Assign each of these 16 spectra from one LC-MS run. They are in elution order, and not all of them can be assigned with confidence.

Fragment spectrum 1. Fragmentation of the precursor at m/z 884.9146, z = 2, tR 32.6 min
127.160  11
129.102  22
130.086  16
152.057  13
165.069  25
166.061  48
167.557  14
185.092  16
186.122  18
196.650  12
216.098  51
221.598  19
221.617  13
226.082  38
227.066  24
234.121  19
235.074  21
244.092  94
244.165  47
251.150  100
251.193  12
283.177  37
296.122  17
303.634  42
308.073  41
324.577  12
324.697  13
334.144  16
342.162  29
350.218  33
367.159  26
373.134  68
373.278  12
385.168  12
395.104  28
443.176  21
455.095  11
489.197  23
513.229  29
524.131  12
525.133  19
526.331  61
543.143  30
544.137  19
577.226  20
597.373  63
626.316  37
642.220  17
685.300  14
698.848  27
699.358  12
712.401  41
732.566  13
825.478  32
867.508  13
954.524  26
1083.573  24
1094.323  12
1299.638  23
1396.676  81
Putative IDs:
1. NEEPSEEEIDAPK[+57.0215]PK, 0.75
Fragment matches: y2 (244.165), y4 (526.331), y5 (597.373), y6 (712.401), y7 (825.478), y8 (954.524), y9 (1083.573), y11 (1299.638), y12 (1396.676), y12++ (698.848), b2 (244.092), b3 (373.134), y1-H2O (129.102), y1-NH3 (130.086), b2-H2O (226.082), b2-NH3 (227.066), a2 (216.098), int. PS (185.092), int. PK[+57.0215] (283.177), int. EEPS (443.176), int. PSEEEI (685.300)

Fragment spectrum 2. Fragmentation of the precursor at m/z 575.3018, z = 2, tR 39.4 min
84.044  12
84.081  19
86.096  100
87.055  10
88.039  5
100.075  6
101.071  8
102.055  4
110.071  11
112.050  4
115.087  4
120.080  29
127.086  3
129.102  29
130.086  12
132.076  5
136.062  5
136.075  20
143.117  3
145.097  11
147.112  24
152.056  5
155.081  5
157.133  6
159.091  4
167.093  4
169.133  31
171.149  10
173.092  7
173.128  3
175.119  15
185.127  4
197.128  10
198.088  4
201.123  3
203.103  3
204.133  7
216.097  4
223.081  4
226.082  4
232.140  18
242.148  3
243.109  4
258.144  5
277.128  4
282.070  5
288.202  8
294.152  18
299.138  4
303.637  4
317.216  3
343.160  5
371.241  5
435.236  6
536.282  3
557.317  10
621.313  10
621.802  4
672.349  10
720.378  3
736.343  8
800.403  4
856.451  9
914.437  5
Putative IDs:
1. VH[+57.0215]IEIGPDGR, 0.35
2. [+57.0215]-VHIEIGPDGR, 0.05
Fragment matches (best match): y1 (175.119), y2 (232.140), y8 (856.451), b2 (294.152), b4 (536.282), imm(E-H2O) (84.044), imm(L/I) (86.096), imm(D) (88.039), imm(E) (102.055), imm(H) (110.071)

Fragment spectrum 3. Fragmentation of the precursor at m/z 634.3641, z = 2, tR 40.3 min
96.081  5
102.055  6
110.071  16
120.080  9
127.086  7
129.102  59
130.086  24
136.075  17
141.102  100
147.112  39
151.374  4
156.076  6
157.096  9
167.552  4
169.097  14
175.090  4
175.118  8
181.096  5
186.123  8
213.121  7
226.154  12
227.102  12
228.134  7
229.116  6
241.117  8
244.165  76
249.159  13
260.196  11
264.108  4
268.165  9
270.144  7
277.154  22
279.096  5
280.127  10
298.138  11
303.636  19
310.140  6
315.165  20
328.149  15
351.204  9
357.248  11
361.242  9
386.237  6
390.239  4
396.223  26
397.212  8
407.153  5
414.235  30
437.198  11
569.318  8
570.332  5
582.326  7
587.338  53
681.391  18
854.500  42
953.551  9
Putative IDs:
1. K[+57.0215]EVPAVPETLK, 0.70
Fragment matches: y1 (147.112), y2 (260.196), y3 (361.242), y5 (587.338), y8 (854.500), y9 (953.551), b2 (315.165), b3 (414.235), b5 (582.326), b6 (681.391), y1-H2O (129.102), y1-NH3 (130.086), b2-NH3 (298.138), b3-H2O (396.223), b3-NH3 (397.212), a3 (386.237), int. VPA (268.165), int. PET-H2O (310.140), int. PET (328.149), imm(E) (102.055)

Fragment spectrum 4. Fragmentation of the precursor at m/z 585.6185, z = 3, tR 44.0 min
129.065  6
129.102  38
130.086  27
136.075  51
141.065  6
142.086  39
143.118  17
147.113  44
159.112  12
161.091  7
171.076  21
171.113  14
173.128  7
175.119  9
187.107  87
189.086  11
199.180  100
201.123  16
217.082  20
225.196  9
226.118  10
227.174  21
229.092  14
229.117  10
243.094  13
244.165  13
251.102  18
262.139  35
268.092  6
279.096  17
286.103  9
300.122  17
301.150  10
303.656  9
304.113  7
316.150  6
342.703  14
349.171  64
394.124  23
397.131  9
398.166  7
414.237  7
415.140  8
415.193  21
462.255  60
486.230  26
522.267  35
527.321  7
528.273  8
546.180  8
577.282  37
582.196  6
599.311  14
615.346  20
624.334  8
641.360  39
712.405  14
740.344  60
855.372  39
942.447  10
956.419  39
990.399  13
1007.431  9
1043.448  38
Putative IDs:
1. LIK[+58.0055]NNASTDYDLSDK, 0.70
Fragment matches: y1 (147.113), y2 (262.139), y3 (349.171), y4 (462.255), y5 (577.282), y6 (740.344), y7 (855.372), y8 (956.419), y9 (1043.448), b2 (227.174), b4 (527.321), b5 (641.360), y1-H2O (129.102), y1-NH3 (130.086), b5-NH3 (624.334), a2 (199.180), int. ST-CO (161.091), int. ST-H2O (171.076), int. LS-CO (173.128), int. ST (189.086), int. LS (201.123), int. TD (217.082), int. NN (229.092), int. DL (229.117), int. DY-CO (251.102), int. DY (279.096), int. STD-H2O (286.103), int. K[+58.0055]N (301.150), int. STD (304.113), int. DLS (316.150), int. DYD (394.124), int. IK[+58.0055]N (414.237), int. K[+58.0055]NN (415.193), int. K[+58.0055]NNA (486.230), int. IK[+58.0055]NN (528.273), imm(Y) (136.075)

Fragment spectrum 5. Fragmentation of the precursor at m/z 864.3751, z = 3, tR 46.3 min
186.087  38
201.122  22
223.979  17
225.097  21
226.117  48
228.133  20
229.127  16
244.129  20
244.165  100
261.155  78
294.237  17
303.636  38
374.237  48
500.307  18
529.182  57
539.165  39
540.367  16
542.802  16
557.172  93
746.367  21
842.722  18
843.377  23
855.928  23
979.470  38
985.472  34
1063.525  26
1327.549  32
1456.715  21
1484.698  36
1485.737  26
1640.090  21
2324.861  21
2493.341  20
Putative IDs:
1. C[+57.0215]GDSHPESPVGFGHM[+15.9949]STTGC[+57.0215]VLNK isolated at M+1, 0.60
Fragment matches: y2 (261.155), y3 (374.237), y9 (979.470), b5 (557.172), b13 (1327.549), y2-NH3 (244.129), b5-H2O (539.165), a5 (529.182)

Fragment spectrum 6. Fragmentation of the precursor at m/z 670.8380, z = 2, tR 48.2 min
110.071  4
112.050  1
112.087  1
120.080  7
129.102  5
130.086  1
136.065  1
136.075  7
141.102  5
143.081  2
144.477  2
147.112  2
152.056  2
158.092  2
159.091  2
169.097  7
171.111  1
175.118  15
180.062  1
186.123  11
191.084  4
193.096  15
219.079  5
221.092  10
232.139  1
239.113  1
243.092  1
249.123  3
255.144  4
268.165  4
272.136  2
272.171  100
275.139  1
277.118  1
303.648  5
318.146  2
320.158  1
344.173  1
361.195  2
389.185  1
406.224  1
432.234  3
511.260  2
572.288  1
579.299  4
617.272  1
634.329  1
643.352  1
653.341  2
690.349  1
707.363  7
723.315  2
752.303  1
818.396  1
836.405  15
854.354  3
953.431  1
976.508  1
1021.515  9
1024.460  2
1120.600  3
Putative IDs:
1. GYVK[+57.0215]EQFAWR, 0.75
Fragment matches: y1 (175.118), y2 (361.195), y3 (432.234), y4 (579.299), y5 (707.363), y6 (836.405), y7 (1021.515), y7++ (511.260), y8 (1120.600), b2 (221.092), b3 (320.158), b5 (634.329), y1-NH3 (158.092), y2-NH3 (344.173), y5-NH3 (690.349), y6-H2O (818.396), a2 (193.096), imm(R-NH3) (112.087), imm(F) (120.080), imm(Y) (136.075), imm(W) (159.091)

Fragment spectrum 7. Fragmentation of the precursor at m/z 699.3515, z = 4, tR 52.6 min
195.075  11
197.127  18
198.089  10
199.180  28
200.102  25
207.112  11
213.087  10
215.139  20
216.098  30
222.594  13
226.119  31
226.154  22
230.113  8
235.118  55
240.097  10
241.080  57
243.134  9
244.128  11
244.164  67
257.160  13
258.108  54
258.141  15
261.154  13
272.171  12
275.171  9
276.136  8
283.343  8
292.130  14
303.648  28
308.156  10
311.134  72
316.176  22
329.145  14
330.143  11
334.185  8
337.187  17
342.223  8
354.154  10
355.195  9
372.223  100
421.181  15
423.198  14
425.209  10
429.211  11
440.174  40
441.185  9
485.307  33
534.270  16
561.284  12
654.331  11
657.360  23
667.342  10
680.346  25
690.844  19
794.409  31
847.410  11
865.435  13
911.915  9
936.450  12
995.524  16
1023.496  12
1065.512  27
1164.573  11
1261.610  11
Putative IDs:
1. SGNFSAAMKDLSGKHPVSALMEIC[+57.0215]NK isolated at M+2, 0.55
Fragment matches: y2 (261.154), y3 (421.181), y4 (534.270), y9 (1065.512), y10 (1164.573), y11 (1261.610), y2-NH3 (244.128), y12-H2O++ (690.844)

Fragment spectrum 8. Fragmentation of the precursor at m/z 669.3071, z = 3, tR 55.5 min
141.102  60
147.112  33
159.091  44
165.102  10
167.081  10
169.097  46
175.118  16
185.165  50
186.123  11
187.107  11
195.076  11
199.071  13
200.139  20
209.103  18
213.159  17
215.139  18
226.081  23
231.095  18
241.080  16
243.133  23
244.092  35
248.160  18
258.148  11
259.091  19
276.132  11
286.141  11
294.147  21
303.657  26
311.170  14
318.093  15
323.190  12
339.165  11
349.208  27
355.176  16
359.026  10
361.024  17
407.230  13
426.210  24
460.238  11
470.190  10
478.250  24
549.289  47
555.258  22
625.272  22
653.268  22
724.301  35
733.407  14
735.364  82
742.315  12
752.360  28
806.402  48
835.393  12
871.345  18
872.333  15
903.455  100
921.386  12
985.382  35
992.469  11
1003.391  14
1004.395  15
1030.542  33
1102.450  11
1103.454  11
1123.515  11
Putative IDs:
1. EEFQHAM[+15.9949]GGVPAWAETTK isolated at M+1, 0.99
Fragment matches: y1 (147.112), y2 (248.160), y3 (349.208), y4 (478.250), y5 (549.289), y6 (735.364), y7 (806.402), y8 (903.455), b2 (259.091), b6 (742.315), b9 (1003.391), b10 (1102.450), y4-H2O (460.238), b2-H2O (241.080), b5-H2O (653.268), b6-H2O (724.301), b7-H2O (871.345), b9-H2O (985.382), b17-NH3++ (921.386), a2 (231.095), int. PA-CO (141.102), int. PA (169.097), int. HA (209.103), int. FQ (276.132), int. GGVP (311.170), int. PAW (355.176), int. PAWA (426.210), int. PAWAE (555.258), imm(W) (159.091), b9 isotope (1004.395), b10 isotope (1103.454)

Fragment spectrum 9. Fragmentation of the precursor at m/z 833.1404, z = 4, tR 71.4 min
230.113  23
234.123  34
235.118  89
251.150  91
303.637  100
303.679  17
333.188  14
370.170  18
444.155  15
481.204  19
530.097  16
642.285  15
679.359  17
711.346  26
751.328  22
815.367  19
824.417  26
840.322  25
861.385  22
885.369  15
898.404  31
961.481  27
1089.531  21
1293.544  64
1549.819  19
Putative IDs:
1. IHSVDQGAEHM[+15.9949]LILSSDGKPFEYDNYSMK isolated at M+2, 0.60
Fragment matches: y5 (642.285), y10 (1293.544), b2 (251.150), b15++ (824.417), b20+++ (711.346)

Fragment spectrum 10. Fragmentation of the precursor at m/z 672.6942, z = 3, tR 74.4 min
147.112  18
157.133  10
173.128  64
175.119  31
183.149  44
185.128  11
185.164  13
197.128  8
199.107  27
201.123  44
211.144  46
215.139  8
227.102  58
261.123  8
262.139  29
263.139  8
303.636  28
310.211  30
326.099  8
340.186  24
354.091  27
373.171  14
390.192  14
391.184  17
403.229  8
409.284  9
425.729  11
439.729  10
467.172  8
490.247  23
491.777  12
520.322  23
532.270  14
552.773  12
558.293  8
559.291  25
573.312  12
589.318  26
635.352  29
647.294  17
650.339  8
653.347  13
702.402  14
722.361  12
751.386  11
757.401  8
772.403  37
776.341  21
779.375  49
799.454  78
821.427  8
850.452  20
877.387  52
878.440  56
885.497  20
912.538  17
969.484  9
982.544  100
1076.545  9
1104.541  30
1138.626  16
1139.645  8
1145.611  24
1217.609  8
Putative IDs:
1. GH[+57.0215]RIEEVPELPLVVEDK, 0.60
2. GHRIE[+57.0215]EVPELPLVVEDK, 0.10
Fragment matches (best match): y1 (147.112), y2 (262.139), y3 (391.184), y4 (490.247), y5 (589.318), y6 (702.402), y7 (799.454), y8 (912.538), y10 (1138.626), b5 (650.339), b6 (779.375), b6++ (390.192), b7 (878.440), b7++ (439.729), b9 (1104.541), b9++ (552.773), y3-H2O (373.171), a6 (751.386), a7 (850.452), a9 (1076.545), int. PLV (310.211), int. PEL (340.186), int. PLVVED (653.347)

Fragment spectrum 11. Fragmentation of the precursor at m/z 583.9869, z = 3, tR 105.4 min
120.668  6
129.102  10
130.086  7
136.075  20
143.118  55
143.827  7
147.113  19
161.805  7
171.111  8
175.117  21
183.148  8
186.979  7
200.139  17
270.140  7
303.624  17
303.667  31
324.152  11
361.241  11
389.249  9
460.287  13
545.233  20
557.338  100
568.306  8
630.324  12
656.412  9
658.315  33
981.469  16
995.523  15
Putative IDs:
1. DYLH[+15.9949]LPPEIVPATLR, 0.70
Fragment matches: y1 (175.117), y3 (389.249), y4 (460.287), y5 (557.338), y6 (656.412), b4 (545.233), b5 (658.315), b8 (981.469), a5 (630.324), int. PPE (324.152), imm(Y) (136.075)

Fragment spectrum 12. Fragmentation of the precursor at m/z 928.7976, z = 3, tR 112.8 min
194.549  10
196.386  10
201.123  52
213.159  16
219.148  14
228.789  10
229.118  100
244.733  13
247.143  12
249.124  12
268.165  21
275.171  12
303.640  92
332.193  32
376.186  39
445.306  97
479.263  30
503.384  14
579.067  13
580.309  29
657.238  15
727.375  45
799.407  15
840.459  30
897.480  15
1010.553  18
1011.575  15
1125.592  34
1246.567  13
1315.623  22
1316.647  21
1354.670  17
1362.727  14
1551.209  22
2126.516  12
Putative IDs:
1. VEFVAC[+57.0215]GGSHSALLTQDGLLFTFGAGK isolated at M+2, 0.85
Fragment matches: y3 (275.171), y4 (332.193), y5 (479.263), y6 (580.309), y7 (727.375), y8 (840.459), y11 (1125.592), b2 (229.118), b3 (376.186), a2 (201.123), int. FV-CO (219.148), int. FV (247.143), int. FT (249.124)

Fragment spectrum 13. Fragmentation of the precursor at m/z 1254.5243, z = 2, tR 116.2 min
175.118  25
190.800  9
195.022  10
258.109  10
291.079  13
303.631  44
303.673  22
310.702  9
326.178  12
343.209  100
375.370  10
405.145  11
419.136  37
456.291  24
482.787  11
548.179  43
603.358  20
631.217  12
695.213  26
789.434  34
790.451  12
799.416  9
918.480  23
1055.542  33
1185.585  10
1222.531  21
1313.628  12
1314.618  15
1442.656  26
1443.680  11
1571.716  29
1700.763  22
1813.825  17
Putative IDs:
1. C[+39.9949]FQEM[+15.9949]LEEEEEHEWFIPAR, 0.75
Fragment matches: y1 (175.118), y3 (343.209), y4 (456.291), y5 (603.358), y6 (789.434), y7 (918.480), y8 (1055.542), y10 (1313.628), y11 (1442.656), y12 (1571.716), y13 (1700.763), y14 (1813.825), b2 (291.079), b3 (419.136), b4 (548.179), b5 (695.213), y3-NH3 (326.178), b5-CH4SO (631.217), prec-CH4SO++ (1222.531), int. QE (258.109), int. QEM[+15.9949] (405.145)

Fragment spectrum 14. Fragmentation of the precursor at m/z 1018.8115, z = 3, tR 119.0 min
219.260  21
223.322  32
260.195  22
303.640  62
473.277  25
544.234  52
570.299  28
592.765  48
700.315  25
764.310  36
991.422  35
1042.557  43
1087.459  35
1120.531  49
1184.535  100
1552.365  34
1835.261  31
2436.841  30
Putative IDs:
1. NLQGLLQMAITAGSEEPDPPPEPM[+15.9949]SEER isolated at M+2, 0.55
Fragment matches: y6 (764.310), y9 (1087.459), y9++ (544.234), y10 (1184.535), y10++ (592.765), y6-CH4SO (700.315)

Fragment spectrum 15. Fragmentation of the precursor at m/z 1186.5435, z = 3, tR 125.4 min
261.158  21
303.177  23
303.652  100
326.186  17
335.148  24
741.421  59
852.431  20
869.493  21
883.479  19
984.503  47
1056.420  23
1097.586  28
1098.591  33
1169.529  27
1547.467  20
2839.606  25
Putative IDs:
1. MPGQTEDPAELMLENYDTM[+15.9949]YLLDQPVLEQR isolated at M+2, 0.25
2. MPGQTEDPAELM[+15.9949]LEN[+0.9840]YDTMYLLDQPVLEQR isolated at M+1, 0.20
3. MPGQTEDPAELM[+15.9949]LENYDTMYLLDQPVLEQR isolated at M+2, 0.15
Fragment matches (best match): y2 (303.177), y6 (741.421), y7 (869.493), y8 (984.503), y9 (1097.586), b10 (1056.420), b11 (1169.529), y9 isotope (1098.591)

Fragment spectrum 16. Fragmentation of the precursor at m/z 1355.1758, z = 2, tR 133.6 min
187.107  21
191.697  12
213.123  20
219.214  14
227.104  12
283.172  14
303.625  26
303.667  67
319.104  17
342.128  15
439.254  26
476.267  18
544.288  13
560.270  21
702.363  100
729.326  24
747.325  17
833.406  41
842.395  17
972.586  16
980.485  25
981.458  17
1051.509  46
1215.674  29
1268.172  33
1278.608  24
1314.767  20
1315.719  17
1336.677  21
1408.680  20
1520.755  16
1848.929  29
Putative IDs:
1. TGC[+57.0215]VDLTITNLLEGAVAFMPEDITK isolated at M+1, 0.90
Fragment matches: y4 (476.267), y6 (702.363), y7 (833.406), y8 (980.485), y9 (1051.509), y12 (1278.608), y14 (1520.755), y17 (1848.929), b3 (319.104), b7 (747.325), b7-H2O (729.326), b8-H2O (842.395), int. PED (342.128)

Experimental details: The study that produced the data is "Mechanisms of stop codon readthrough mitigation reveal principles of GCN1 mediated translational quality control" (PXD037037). Species in the dataset: Caenorhabditis elegans and Homo sapiens. The peptides come from proteins digested with trypsin. Fragmentation: HCD; instrument: Q Exactive HF.